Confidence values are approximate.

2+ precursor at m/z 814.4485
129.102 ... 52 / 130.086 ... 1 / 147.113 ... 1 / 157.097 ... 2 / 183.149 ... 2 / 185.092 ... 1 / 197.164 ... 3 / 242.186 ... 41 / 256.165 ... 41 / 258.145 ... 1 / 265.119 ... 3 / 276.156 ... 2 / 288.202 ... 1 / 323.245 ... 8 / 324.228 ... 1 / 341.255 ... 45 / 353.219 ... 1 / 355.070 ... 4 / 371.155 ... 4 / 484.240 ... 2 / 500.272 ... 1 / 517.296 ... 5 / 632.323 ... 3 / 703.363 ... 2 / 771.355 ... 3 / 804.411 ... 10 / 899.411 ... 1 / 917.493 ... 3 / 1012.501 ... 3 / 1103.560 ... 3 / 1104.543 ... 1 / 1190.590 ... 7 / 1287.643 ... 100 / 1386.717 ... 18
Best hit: IKVPSGEITADQIEK - 99%
PTMs: none
Error: -0.2 ppm
Share of listed intensity explained: 83%
Bond coverage: 11 of 14
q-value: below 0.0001
Taxon: Nitrososphaera viennensis
Observed mass: 1626.882 Da
Stretches of unproven order: I1-K2, G6-E7, Q12-I13
Annotation:
y1-H2O 129.102
y1-NH3 130.086
y1 147.113
PS-CO internal 157.097
PS internal 185.092
b2 242.186
y2-H2O 258.145
y2 276.156
b3-H2O 323.245
b3-NH3 324.228
b3 341.255
PSGE internal 371.155
PSGEI internal 484.240
y4-NH3 500.272
y4 517.296
y5 632.323
y6 703.363
y7 804.411
y8 917.493
y10 1103.560
y11 1190.590
y12 1287.643
y13 1386.717

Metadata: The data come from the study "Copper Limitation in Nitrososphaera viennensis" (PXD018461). Origin (species): Nitrososphaera viennensis EN76. Protease for the digest: trypsin. MS/MS acquired on Q Exactive Plus. Fragment peaks have been charge-reduced to 1+ wherever their charge could be determined.